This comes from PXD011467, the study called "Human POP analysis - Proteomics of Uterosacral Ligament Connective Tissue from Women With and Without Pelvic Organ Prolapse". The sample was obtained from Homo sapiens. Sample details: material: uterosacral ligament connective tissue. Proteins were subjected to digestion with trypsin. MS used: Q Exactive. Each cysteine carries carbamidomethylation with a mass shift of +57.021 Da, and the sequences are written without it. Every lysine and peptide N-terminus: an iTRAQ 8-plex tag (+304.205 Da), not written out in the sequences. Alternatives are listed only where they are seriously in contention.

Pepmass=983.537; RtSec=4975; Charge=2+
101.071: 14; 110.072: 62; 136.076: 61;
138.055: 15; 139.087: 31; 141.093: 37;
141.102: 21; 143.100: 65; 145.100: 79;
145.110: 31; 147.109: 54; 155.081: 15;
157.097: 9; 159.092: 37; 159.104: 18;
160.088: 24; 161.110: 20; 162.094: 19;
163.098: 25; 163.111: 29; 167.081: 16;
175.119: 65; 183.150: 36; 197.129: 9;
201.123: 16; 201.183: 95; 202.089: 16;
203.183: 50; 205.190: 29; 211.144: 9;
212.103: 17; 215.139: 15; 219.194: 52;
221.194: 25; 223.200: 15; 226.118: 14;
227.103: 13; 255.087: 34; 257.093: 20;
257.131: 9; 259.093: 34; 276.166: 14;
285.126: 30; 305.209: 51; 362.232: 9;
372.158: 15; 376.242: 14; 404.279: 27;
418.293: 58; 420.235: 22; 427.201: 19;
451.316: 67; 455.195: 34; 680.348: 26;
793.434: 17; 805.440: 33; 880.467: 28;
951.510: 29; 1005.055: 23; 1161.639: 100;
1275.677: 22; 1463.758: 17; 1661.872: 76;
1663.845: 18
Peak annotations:
mz,ion
175.12,y1 +R
276.17,y2 +T
680.35,y5 +FAW
793.43,y6 +I
880.47,y7 +S
951.51,y8 +A
1161.64,y10 +PI
1275.68,y11 +N
1463.76,y13 +ST
805.44,b5
159.09,imm. W
Ranking: {"PTSTNPIASIFAWTR": "firm"}
Modified residues: only the fixed ones | Calculated monoisotopic mass: 1965.0627 Da | Intensity explained: 19% | Cleavages seen: 9 of 14 | Neutral mass: 1965.059 Da | Order not fixed by the main ion series: P1-T2, S3-T4, P6-I7, F11-W13